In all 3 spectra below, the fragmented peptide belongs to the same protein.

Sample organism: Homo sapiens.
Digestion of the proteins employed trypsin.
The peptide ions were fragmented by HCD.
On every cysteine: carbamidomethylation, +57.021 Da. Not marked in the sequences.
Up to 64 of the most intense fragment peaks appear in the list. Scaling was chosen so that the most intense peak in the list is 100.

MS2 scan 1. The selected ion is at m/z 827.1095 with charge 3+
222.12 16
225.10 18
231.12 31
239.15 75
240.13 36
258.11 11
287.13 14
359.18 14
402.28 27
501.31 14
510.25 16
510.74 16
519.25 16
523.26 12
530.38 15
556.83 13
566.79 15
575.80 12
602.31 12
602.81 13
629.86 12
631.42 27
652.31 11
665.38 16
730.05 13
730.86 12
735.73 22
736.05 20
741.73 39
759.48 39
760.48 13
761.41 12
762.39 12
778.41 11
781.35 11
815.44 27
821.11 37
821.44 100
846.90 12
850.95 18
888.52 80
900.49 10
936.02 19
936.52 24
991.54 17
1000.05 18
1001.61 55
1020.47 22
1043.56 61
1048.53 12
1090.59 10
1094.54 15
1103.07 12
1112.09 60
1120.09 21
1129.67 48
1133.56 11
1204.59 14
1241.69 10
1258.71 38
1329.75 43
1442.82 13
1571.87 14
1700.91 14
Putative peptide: QKHSQAVEELAEQLEQTKRVK
Probability: 99%
What each peak is: 225.10 [internal-HS]; 239.15 [b2-18]; 240.13 [b2-17]; 258.11 [internal-EQ]; 287.13 [internal-SQA]; 402.28 [y3]; 501.31 [y8^2]; 510.25 [b9-18^2]; 510.74 [b9-17^2]; 519.25 [b9^2]; 530.38 [y4]; 556.83 [y9-17^2]; 566.79 [b10-18^2]; 575.80 [b10^2]; 602.31 [b11-18^2]; 602.81 [b11-18^2 iso1]; 629.86 [y10^2]; 631.42 [y5]; 665.38 [y11^2]; 730.86 [b13-18^2]; 741.73 [y19^3]; 759.48 [y6]; 761.41 [b7-18]; 762.39 [b7-17]; 821.11 [precursor-18^3]; 821.44 [precursor-17^3]; 850.95 [y14^2]; 888.52 [y7]; 900.49 [y15^2]; 936.02 [y16^2]; 936.52 [y16^2 iso1]; 991.54 [y17-17^2]; 1000.05 [y17^2]; 1001.61 [y8]; 1020.47 [b9-17]; 1043.56 [y18^2]; 1103.07 [y19-18^2]; 1112.09 [y19^2]; 1129.67 [y9]; 1133.56 [b10-17]; 1204.59 [b11-17]; 1241.69 [y10-17]; 1258.71 [y10]; 1329.75 [y11]; 1442.82 [y12]; 1571.87 [y13]; 1700.91 [y14]

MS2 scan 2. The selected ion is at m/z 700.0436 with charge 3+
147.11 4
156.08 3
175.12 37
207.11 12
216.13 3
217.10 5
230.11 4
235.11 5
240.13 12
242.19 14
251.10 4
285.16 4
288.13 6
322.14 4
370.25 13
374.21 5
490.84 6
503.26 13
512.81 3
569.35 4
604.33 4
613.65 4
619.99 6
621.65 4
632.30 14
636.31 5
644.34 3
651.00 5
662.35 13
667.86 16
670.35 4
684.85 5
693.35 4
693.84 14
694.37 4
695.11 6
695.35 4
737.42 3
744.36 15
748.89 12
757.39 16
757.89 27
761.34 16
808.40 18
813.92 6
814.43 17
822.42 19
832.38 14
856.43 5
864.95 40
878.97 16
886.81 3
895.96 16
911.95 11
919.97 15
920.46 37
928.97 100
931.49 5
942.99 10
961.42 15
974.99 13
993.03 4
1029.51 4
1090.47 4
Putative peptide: LKQLKRQLEEAEEEAQR
Probability: 99%
What each peak is: 175.12 [y1]; 242.19 [b2]; 370.25 [b3]; 374.21 [y3]; 503.26 [y4]; 569.35 [b9^2]; 632.30 [y5]; 662.35 [y16^3]; 694.37 [precursor-17^3]; 744.36 [y12^2]; 761.34 [y6]; 808.40 [y13^2]; 832.38 [y7]; 856.43 [y14-17^2]; 864.95 [y14^2]; 919.97 [y15-18^2]; 920.46 [y15-17^2]; 928.97 [y15^2]; 961.42 [y8]; 993.03 [y16^2]; 1090.47 [y9]

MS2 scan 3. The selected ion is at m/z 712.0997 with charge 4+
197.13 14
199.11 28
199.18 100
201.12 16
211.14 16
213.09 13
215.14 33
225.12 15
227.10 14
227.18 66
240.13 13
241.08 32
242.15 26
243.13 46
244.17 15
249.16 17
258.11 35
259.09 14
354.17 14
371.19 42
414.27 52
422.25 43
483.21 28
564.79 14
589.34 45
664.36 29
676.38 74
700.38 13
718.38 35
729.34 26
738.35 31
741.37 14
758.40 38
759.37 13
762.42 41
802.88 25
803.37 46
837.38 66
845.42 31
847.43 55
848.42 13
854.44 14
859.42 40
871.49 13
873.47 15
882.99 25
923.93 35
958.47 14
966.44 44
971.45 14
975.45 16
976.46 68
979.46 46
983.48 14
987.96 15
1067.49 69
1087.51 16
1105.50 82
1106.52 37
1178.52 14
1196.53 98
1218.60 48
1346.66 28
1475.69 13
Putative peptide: KKMQQNIQELEEQLEEEESARQK
Probability: 90%
What each peak is: 240.13 [y6^3]; 371.19 [b6-17^2]; 564.79 [b9^2]; 589.34 [y5]; 700.38 [y6-18]; 718.38 [y6]; 729.34 [y12-18^2]; 738.35 [y12^2]; 741.37 [b6-17]; 758.40 [b6]; 802.88 [y13^2]; 847.43 [y7]; 854.44 [b7-17]; 859.42 [y14^2]; 871.49 [b7]; 923.93 [y15^2]; 958.47 [y8-18]; 976.46 [y8]; 979.46 [y16-17^2]; 987.96 [y16^2]; 1087.51 [y9-18]; 1105.50 [y9]; 1218.60 [y10]; 1346.66 [y11]; 1475.69 [y12]

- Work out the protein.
  Myosin-9 (MYH9, P35579).